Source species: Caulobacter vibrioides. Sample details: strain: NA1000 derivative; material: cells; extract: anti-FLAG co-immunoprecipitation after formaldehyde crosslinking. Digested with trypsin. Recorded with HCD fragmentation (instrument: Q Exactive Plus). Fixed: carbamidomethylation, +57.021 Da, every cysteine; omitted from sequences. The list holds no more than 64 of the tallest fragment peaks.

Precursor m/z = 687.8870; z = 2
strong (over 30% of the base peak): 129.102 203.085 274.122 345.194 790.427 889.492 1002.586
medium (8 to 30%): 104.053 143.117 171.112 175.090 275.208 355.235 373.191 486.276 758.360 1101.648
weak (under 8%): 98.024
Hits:
1) MAAVLVETDAVKK (prob. 99%)
Formula: C60H107N15O19S
Theoretical neutral mass: 1373.7588 Da
Cleavages seen: 6 of 12
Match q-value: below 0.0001
Protein's organism: Caulobacter vibrioides
Measured neutral mass: 1373.759 Da
Order taken from the database: M1-A2, E7-V11
Interpreted peaks:
imm(M) 104.053
y1-H2O 129.102
internal AV-CO 143.117
internal AV 171.112
a2 175.090
b2 203.085
b3 274.122
y2 275.208
a4 345.194
internal AAVL 355.235
b4 373.191
b5 486.276
y7 790.427
y8 889.492
y9 1002.586
y10 1101.648